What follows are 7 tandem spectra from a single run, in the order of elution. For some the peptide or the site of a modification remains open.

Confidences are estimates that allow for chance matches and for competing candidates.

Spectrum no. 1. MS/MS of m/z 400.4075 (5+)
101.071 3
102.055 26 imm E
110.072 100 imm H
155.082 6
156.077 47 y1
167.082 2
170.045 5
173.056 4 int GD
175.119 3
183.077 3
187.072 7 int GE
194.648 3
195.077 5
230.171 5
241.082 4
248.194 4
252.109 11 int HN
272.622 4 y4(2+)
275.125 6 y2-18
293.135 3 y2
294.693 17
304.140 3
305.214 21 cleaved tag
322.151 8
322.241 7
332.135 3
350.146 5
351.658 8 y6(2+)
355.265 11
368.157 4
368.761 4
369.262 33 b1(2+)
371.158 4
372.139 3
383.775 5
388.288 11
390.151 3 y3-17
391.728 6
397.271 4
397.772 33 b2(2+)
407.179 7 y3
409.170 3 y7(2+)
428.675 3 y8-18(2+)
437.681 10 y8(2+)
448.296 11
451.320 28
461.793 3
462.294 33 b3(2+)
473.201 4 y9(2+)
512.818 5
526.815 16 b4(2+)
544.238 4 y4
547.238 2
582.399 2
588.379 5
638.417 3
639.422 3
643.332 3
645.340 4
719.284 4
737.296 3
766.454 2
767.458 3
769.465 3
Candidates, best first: {"[TMTpro]-K[TMTpro]GEEAGDGTHNHH as its M+1 isotope": 0.99}
Explained intensity: 63%
Cleavages seen: 11 of 12
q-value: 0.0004
Order not shown by the fragments: G8-T9

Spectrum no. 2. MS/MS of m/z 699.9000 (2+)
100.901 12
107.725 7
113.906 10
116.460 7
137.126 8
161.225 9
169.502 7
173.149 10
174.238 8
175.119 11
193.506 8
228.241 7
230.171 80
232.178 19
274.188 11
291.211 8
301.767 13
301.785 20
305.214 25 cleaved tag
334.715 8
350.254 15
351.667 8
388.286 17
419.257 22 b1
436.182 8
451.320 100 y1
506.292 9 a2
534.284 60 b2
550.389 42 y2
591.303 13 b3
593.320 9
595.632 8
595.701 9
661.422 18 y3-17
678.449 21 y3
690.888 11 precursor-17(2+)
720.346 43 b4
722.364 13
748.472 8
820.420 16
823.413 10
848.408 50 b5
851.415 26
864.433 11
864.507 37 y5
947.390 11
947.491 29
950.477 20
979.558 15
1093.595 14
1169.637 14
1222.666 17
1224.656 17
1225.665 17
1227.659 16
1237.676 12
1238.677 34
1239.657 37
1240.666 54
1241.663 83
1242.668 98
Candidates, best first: {"[TMTpro]-NDGEQVK[TMTpro] as its M+1 isotope": 0.99}
Explained intensity: 33%
Cleavages seen: 6 of 6
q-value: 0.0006
Order not shown by the fragments: none

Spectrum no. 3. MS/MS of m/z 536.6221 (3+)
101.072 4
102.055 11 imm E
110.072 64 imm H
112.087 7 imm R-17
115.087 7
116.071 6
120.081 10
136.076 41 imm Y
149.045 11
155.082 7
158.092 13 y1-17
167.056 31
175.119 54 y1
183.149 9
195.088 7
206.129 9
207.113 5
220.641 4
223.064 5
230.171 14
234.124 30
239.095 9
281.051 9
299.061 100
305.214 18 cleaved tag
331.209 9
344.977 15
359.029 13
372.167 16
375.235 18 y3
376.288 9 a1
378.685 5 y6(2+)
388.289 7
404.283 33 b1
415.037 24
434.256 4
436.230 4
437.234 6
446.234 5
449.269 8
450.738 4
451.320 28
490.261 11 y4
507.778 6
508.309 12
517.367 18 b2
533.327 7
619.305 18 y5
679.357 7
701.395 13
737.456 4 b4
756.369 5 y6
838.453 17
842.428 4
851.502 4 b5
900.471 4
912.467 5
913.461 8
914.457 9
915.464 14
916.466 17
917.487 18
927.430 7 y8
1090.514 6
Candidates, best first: {"[TMTpro]-VIYGNHEDTVR as its M+1 isotope": 0.99}
Explained intensity: 38%
Cleavages seen: 9 of 10
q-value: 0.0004
Order not shown by the fragments: T9-V10

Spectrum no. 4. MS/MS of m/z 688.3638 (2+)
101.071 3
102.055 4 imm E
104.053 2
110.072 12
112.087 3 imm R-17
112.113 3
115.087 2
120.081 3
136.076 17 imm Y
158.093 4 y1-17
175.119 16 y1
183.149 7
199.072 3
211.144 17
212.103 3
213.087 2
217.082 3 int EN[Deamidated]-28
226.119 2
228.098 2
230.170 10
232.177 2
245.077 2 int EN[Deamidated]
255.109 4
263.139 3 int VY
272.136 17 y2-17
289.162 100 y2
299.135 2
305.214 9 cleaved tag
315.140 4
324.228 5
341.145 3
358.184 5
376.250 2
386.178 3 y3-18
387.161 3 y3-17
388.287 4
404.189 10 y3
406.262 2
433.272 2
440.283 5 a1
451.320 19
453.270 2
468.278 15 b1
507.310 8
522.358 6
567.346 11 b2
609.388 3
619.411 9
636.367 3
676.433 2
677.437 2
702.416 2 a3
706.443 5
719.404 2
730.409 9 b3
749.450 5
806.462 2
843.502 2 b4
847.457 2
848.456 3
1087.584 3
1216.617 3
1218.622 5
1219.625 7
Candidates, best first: {"[TMTpro]-YVYIEN[Deamidated]NR": 0.99}
Error: +1.9 ppm
Explained intensity: 55%
Cleavages seen: 7 of 7
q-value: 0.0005
Order not shown by the fragments: none

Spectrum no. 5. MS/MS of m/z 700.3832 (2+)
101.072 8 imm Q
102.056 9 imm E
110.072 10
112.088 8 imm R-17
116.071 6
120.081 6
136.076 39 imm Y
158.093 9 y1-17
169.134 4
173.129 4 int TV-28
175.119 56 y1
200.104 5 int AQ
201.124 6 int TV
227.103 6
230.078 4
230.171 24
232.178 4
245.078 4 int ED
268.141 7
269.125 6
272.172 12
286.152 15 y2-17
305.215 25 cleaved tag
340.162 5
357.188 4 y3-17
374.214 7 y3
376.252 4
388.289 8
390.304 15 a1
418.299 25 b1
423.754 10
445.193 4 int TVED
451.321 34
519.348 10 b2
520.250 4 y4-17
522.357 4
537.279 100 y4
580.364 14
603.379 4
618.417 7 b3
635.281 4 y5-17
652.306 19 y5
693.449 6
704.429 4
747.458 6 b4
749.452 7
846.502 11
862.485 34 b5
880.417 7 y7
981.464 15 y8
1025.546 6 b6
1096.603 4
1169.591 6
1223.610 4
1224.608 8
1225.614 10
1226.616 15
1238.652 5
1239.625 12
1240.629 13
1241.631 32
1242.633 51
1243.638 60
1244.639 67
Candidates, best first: {"[TMTpro]-ITVEDYAQR as its M+1 isotope": 0.99}
Explained intensity: 48%
Cleavages seen: 7 of 8
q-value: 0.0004
Order not shown by the fragments: A7-Q8

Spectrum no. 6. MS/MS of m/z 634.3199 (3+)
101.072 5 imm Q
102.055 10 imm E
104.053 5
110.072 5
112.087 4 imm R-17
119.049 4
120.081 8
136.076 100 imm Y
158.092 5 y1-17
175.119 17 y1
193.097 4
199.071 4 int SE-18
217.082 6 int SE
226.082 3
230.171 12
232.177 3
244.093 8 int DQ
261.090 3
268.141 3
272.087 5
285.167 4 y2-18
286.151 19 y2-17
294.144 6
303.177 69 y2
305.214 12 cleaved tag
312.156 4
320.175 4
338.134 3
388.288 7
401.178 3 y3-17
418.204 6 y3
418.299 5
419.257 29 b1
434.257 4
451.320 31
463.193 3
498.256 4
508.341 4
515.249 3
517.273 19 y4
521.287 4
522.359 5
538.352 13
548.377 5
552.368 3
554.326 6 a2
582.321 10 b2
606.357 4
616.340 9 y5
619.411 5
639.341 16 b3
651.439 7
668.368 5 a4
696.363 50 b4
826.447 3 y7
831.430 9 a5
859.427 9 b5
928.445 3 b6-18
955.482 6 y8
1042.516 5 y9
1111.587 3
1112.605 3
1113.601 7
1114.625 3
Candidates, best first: {"[TMTpro]-NYGGYSEN[Ammonia-loss]IVVDQR": 0.70}

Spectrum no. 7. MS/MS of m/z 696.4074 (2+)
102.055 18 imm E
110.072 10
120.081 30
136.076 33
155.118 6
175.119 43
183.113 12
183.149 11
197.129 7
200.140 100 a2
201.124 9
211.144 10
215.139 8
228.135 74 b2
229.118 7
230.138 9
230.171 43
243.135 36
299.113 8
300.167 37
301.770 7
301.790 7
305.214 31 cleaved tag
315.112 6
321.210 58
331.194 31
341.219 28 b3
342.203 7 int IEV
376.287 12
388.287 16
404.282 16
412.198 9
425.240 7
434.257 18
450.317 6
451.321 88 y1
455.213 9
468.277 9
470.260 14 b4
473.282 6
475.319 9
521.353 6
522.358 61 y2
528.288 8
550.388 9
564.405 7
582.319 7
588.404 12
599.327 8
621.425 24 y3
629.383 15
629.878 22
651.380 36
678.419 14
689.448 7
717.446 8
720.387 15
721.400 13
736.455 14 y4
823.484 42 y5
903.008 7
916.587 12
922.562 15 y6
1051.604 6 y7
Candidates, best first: {"NIIEVSDVAK[TMTpro]": 0.99}
Error: +0.7 ppm
Explained intensity: 41%
Cleavages seen: 8 of 9
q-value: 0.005
Order not shown by the fragments: N1-I2

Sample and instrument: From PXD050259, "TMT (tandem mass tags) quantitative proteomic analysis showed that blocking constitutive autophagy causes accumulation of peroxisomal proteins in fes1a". Sample source (organism): Arabidopsis thaliana. The sample: material: seedlings; medium: MS solid medium. Protein cleavage by trypsin. Fragmentation: HCD; instrument: Q Exactive HF.